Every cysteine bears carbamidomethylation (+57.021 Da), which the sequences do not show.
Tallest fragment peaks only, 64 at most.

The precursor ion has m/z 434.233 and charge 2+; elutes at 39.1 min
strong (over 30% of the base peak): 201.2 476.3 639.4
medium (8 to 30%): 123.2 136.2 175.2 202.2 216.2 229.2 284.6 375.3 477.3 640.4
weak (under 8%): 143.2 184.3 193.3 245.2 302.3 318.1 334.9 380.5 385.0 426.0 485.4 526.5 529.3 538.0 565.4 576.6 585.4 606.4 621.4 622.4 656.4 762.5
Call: DIYTLSR
Probability: 75%
Not ruled out: DLYTLSR (confidence 25%)
Leucine and isoleucine cannot be told apart here.
Fragment annotation under the best match:
175.2  y1
375.3  y3
476.3  y4
639.4  y5
229.2  b2
606.4  b5
245.2  y2-NH3
621.4  y5-H2O
201.2  a2
136.2  Imm-Y
477.3  y4 M+1
640.4  y5 M+1

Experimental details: Sample species: Arabidopsis thaliana. Experimental condition: material: seedlings; time: 10 days old. Proteins were subjected to digestion with trypsin. The peptides were measured on Orbitrap Fusion. Fragment masses are of low resolution, good to about 0.5 m/z.